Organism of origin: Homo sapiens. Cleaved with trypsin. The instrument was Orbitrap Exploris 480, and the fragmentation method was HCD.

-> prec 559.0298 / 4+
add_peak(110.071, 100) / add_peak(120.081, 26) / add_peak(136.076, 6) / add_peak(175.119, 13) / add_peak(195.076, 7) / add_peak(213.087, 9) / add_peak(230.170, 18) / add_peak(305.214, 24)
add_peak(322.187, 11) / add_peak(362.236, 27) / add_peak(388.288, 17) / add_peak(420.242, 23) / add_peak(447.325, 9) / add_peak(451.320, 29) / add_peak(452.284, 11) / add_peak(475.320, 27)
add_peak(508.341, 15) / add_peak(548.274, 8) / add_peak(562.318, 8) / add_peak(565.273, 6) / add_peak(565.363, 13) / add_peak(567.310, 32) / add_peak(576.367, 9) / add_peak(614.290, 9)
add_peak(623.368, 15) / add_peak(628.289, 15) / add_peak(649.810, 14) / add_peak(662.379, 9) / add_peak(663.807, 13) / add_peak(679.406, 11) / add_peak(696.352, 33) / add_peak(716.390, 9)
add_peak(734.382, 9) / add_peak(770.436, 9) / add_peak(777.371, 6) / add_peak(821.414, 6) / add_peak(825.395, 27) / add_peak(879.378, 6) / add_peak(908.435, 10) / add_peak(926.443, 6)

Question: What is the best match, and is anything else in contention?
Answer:
* (tmtpro)-DFRDEQC(cam)AHFDGK(tmtpro) (confident, 99%)

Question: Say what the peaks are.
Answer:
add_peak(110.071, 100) immonium H / add_peak(120.081, 26) immonium F / add_peak(136.076, 6) ? / add_peak(175.119, 13) ? / add_peak(195.076, 7) ? / add_peak(213.087, 9) ? / add_peak(230.170, 18) ? / add_peak(305.214, 24) whole tag
add_peak(322.187, 11) ? / add_peak(362.236, 27) ? / add_peak(388.288, 17) ? / add_peak(420.242, 23) b1 / add_peak(447.325, 9) ? / add_peak(451.320, 29) y1 / add_peak(452.284, 11) ? / add_peak(475.320, 27) ?
add_peak(508.341, 15) y2 / add_peak(548.274, 8) b6^2 / add_peak(562.318, 8) ? / add_peak(565.273, 6) ? / add_peak(565.363, 13) ? / add_peak(567.310, 32) b2 / add_peak(576.367, 9) ? / add_peak(614.290, 9) ?
add_peak(623.368, 15) y3 / add_peak(628.289, 15) b7^2 / add_peak(649.810, 14) ? / add_peak(662.379, 9) ? / add_peak(663.807, 13) b8^2 / add_peak(679.406, 11) ? / add_peak(696.352, 33) ? / add_peak(716.390, 9) ?
add_peak(734.382, 9) ? / add_peak(770.436, 9) y4 / add_peak(777.371, 6) ? / add_peak(821.414, 6) b4-NH3 / add_peak(825.395, 27) ? / add_peak(879.378, 6) ? / add_peak(908.435, 10) ? / add_peak(926.443, 6) ?

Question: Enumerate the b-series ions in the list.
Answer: b1, b2, b6, b7 and b8.

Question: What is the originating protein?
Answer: A disintegrin and metalloproteinase with thrombospondin motifs 9 (ADAMTS9, Q9P2N4), residues 648 to 660.